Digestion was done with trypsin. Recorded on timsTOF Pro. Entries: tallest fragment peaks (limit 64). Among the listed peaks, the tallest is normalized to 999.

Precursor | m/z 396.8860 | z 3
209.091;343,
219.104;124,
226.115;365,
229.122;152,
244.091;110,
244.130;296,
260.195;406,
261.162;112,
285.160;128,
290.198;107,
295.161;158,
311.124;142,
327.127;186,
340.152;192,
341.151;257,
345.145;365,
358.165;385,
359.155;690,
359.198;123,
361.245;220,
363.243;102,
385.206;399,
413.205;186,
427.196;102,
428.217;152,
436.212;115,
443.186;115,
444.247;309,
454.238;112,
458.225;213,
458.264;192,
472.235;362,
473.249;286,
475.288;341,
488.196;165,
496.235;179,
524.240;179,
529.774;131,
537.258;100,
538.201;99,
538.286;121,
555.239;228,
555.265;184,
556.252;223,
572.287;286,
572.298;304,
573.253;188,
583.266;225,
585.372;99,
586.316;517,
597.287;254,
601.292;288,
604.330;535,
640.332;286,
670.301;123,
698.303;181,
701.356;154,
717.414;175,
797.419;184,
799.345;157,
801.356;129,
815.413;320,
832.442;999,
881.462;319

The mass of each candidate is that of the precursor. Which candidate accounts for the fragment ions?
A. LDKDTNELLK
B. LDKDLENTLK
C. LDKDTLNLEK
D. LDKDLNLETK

(B)
Totals of matched b and y ions: 6 for A, 8 for B, 5 for C and 6 for D.

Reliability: 99%
Interpreted peaks: 260.195 is y2; 359.155 is int(DKD); 361.245 is y3; 444.247 is a4; 458.225 is int(LENT); 458.264 is y4-NH3; 472.235 is b4; 475.288 is y4; 529.774 is y9-NH3^2+; 538.286 is y9^2+; 586.316 is y5-H2O; 604.330 is y5; 717.414 is y6; 815.413 is y7-NH3; 832.442 is y7